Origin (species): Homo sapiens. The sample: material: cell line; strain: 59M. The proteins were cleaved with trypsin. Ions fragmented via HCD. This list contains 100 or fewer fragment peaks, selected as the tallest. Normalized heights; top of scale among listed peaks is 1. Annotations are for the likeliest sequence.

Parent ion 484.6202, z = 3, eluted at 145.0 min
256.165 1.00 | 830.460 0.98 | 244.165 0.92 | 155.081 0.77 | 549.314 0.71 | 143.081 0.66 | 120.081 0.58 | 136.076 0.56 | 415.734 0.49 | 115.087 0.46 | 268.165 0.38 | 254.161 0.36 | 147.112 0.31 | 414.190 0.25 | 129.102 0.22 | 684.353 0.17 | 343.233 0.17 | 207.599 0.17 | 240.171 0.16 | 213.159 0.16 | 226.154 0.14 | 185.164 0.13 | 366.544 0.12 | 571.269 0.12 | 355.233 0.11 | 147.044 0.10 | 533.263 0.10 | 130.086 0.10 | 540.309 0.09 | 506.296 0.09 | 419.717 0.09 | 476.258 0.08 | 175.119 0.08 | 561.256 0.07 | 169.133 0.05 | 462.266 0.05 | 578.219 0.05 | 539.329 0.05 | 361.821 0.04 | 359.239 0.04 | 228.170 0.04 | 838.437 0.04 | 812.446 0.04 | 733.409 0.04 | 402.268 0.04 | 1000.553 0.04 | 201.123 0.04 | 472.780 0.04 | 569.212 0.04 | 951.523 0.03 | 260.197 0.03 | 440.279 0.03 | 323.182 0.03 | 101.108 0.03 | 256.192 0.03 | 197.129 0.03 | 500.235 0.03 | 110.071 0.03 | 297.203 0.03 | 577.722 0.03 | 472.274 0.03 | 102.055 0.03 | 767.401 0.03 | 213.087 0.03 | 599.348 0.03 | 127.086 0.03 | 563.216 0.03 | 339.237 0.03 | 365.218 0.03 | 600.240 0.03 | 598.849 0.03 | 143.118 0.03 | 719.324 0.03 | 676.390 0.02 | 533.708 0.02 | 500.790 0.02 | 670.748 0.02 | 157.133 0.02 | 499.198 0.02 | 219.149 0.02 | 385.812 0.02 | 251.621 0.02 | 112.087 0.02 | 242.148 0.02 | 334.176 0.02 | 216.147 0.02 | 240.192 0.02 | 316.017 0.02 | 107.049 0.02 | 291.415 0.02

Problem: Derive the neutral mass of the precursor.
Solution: 1450.839 Da, which is the difference m/z − 1.00728 multiplied by 3.

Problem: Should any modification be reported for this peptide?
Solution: Yes, this peptide carries carbamylation on the N-terminus.

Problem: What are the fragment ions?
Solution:
b2	256.165
y8	830.460
PG internal	155.081
y11++	549.314
b1	143.081
y8++	415.734
a1	115.087
PGI internal	268.165
y1	147.112
y1-H2O	129.102
LV internal	213.159
LV-CO internal	185.164
y11+++	366.544
PGHHAA internal	571.269
b3	355.233
y1-NH3	130.086
VP-CO internal	169.133
y5	539.329
a2	228.170
y7	733.409
y4	402.268
y9++ isotope	472.780
y2	260.197
imm(K)	101.108
VP internal	197.129
PGHHA internal	500.235
imm(H)	110.071
y9++	472.274
y12++ isotope	599.348
PG-CO internal	127.086
PGIP internal	365.218
y12++	598.849
y6	676.390
y10++	500.790

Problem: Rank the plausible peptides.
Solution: (carb)-VLVPGIPGHHAAIK (confidence 0.99)